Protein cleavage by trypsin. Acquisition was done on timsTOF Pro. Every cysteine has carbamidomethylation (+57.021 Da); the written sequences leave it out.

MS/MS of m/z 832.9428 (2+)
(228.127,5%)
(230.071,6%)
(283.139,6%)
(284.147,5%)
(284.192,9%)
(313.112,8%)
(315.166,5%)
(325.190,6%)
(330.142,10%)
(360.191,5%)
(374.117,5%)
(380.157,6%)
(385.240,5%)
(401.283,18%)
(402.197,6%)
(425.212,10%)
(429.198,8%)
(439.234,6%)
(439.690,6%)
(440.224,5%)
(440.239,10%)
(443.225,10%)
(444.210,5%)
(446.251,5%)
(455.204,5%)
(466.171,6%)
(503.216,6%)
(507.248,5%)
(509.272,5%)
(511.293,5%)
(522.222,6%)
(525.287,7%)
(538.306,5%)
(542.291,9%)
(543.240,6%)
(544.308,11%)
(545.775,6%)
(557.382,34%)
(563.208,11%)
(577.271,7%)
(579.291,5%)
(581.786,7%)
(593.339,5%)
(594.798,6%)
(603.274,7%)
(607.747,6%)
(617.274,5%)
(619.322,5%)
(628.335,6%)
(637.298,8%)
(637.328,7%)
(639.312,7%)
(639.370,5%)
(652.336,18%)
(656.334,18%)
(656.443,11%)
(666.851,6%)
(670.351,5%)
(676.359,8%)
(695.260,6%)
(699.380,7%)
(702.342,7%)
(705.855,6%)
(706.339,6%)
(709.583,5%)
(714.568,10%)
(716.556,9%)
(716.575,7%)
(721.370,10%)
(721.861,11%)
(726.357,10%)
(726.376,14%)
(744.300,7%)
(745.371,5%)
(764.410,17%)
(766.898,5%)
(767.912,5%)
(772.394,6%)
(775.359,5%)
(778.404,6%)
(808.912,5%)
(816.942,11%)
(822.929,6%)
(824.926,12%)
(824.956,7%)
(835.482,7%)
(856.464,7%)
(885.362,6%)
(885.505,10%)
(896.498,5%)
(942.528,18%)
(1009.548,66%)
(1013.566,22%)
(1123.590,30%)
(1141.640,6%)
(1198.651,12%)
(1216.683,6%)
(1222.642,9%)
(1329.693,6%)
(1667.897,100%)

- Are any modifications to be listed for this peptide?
  None to report.

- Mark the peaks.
  439.234,y3
538.306,y4
652.336,y5
1009.548,y8
1123.590,y9
1222.642,y10
315.166,b3
443.225,b4
542.291,b5
656.334,b6
666.851,y11-H2O^2
425.212,b4-H2O
639.312,b6-NH3
330.142,internal NSQ

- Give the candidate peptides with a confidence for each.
  INSQVNPFLNVTYR (almost certain)

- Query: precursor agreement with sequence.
  Calculated m/z: 832.9414; error: +1.7 ppm.

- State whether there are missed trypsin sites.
  No missed sites.